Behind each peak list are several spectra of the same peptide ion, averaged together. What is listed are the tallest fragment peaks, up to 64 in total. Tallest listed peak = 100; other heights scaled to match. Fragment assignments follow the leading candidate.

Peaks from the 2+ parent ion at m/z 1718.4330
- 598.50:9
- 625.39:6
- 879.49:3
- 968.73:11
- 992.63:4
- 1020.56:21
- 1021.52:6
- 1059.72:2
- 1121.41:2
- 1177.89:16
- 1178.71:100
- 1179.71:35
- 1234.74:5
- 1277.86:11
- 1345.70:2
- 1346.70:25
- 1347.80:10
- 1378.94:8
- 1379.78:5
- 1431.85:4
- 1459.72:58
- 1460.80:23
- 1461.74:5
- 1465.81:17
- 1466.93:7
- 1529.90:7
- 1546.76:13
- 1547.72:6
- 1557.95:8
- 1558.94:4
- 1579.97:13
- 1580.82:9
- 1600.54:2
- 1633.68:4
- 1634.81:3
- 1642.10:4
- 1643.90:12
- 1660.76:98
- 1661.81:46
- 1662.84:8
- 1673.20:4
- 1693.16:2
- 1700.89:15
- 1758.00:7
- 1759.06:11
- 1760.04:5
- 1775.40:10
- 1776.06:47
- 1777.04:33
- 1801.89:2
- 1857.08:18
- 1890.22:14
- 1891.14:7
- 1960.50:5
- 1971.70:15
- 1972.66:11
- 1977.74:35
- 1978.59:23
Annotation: 598.50: y2 | 968.73: y6 | 1178.71: y8 | 1277.86: y9 | 1378.94: y10 | 1465.81: y11 | 1579.97: y12 | 1776.06: y14 | 1890.22: y15 | 625.39: b2 | 1020.56: b6 | 1346.70: b9 | 1459.72: b10 | 1546.76: b11 | 1660.76: b12 | 1857.08: b14 | 1759.06: y14-NH3 | 1529.90: b11-NH3 | 1643.90: b12-NH3 | 992.63: a6 | 1431.85: a10 | 1021.52: b6 iso1 | 1179.71: y8 iso1 | 1347.80: b9 iso1 | 1379.78: y10 iso1 | 1460.80: b10 iso1 | 1466.93: y11 iso1 | 1547.72: b11 iso1 | 1580.82: y12 iso1 | 1661.81: b12 iso1 | 1760.04: y14-NH3 iso1 | 1777.04: y14 iso1 | 1891.14: y15 iso1
Top hit: [+304.2054]-C[+57.0215]C[+57.0215]PNAIVNLISNPVNSTVPIAAEVFK[+304.2054] [99%]
Mods: an iTRAQ 8-plex tag on the N-terminus, carbamidomethylation on C1, carbamidomethylation on C2 and an iTRAQ 8-plex tag on K26
Calculated monoisotopic mass: 3434.8515 Da
Cleavages seen: 13 of 25
From protein: Malate dehydrogenase 2, peroxisomal (PMDH2, Q9ZP05)
Residues: 149-174
Protein's organism: Arabidopsis thaliana
Stretches of unproven order: C1-C2, P3-I6, V7-L9, P13-V14, P19-I20, A21-V24, F25-K26

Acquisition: The sample was sourced from Arabidopsis thaliana. Fragment ions were generated by CID. Fragment m/z values are accurate only to about 0.5.